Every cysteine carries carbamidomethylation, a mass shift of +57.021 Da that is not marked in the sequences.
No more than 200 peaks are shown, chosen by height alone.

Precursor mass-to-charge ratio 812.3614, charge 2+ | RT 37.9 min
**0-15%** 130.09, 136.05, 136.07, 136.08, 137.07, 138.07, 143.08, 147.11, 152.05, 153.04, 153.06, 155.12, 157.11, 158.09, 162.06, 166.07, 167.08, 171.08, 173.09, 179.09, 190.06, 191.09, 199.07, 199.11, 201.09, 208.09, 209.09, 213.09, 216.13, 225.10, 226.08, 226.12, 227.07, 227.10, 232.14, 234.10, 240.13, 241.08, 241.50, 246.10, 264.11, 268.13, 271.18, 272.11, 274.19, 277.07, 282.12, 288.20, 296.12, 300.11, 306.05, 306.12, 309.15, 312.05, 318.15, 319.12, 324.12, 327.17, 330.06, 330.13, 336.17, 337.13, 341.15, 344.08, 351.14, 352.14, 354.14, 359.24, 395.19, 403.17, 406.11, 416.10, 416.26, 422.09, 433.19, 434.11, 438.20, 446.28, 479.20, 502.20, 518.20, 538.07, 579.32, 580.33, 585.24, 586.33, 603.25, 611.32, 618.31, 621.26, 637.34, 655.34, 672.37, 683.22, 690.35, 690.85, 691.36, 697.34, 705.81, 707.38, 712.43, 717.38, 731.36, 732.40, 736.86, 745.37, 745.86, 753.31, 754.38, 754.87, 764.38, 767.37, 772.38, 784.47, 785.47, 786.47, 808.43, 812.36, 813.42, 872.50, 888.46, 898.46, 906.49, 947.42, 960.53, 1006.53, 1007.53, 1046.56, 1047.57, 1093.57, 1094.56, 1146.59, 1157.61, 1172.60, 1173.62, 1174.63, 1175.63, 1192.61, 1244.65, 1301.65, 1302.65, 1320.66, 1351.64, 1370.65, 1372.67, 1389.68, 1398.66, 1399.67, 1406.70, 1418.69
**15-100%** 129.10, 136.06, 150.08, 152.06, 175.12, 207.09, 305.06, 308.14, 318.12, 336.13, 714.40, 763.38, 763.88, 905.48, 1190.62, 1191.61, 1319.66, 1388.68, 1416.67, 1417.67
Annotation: 175.12 y1 +R; 288.20 y2 +L; 359.24 y3 +A; 416.26 y4 +G; 579.32 y5 +Y; 707.38 y6 +Q; 808.43 y7 +T; 905.48 y8 +P; 1006.53 y9 +T; 1093.57 y10 +S; 1190.62 y11 +P; 1319.66 y12 +E; 305.06 b2 +HS[+79.9663]; 434.11 b3 +E; 157.11 y1-H2O; 158.09 y1-NH3; 271.18 y2-NH3; 690.35 y6-NH3; 888.46 y8-NH3; 1172.60 y11-H2O; 1301.65 y12-H2O; 1388.68 y13-H3PO4; 207.09 b2-H3PO4; 336.13 b3-H3PO4; 416.10 b3-H2O; 433.19 b4-H3PO4; 621.26 b6-H3PO4; 947.42 b9-H3PO4; 277.07 a2; 406.11 a3; 763.38 precursor-H3PO4^2; 812.36 precursor^2; 199.11 int. TP; 209.09 int. EP-H2O; 227.10 int. EP; 327.17 int. PTQ; 136.08 immonium Y; 208.09 b2-H3PO4+i; 337.13 b3-H3PO4+i; 580.33 y5+i; 763.88 precursor-H3PO4^2+i; 764.38 precursor-H3PO4^2+2i; 906.49 y8+i; 1007.53 y9+i; 1094.56 y10+i; 1191.61 y11+i; 1302.65 y12-H2O+i; 1320.66 y12+i; 1389.68 y13-H3PO4+i
ID: HS[+79.9663]EPSTPTQYGALR (prob. 99%)
Monoisotopic mass: 1622.7090 Da
Matched intensity: 53%
Source protein: Disks large-associated protein 2 (Dlgap2, Q8BJ42)
Organism: Mus musculus
Measured neutral mass: 1622.708 Da
Order not fixed by the main ion series: H1-S2

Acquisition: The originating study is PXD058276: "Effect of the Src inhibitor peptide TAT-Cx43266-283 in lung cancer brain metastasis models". The sample comes from Mus musculus. The study tests whether the Src inhibitor peptide TAT-Cx43266-283 acts against lung cancer brain metastasis, using cancer stem cells from the murine LLC lung cancer line in vitro and as intracranial implants in immunocompetent mice. Phosphoproteomics of cells or brain tumour tissue was used to find signalling pathways changed by the peptide. Sample details: extract: phosphopeptides (titanium dioxide enrichment). Enzyme: trypsin. Measured on Q Exactive.